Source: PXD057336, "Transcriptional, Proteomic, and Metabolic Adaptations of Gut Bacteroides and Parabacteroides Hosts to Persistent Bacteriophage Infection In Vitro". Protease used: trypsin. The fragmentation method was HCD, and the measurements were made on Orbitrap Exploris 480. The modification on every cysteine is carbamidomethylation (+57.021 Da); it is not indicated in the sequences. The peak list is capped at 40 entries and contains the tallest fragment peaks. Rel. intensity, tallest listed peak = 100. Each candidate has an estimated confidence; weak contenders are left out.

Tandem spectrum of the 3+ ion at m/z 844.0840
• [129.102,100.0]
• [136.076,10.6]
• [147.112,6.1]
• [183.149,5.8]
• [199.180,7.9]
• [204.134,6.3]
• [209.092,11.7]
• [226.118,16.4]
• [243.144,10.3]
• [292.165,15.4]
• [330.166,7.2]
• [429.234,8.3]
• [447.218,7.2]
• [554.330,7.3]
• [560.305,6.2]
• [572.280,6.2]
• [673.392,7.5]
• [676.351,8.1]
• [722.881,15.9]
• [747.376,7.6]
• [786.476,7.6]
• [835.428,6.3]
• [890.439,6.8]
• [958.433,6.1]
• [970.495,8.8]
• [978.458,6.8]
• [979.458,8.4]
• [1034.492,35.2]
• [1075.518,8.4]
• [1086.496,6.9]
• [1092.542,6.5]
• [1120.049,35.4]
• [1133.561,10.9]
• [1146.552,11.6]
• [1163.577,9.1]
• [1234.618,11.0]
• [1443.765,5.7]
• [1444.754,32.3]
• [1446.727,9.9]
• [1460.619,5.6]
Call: YKPNFTPHVDCGDNVIIINADK (confidence 0.90)
PTMs: only the fixed ones; Molecular formula: C112H172N30O35S; Calculated monoisotopic mass: 2529.2322 Da; Intensity explained: 40%; Measured neutral mass: 2529.230 Da; Stretches of unproven order: Y1-K2, P3-T6, P7-V15, N19-D21
Annotated peaks: [(129.102, "y1-H2O"), (1120.049, "y20++"), (292.165, "b2"), (136.076, "Imm-Y"), (786.476, "y7"), (673.392, "y6"), (447.218, "y4"), (890.439, "y16++"), (560.305, "y5"), (147.112, "y1")]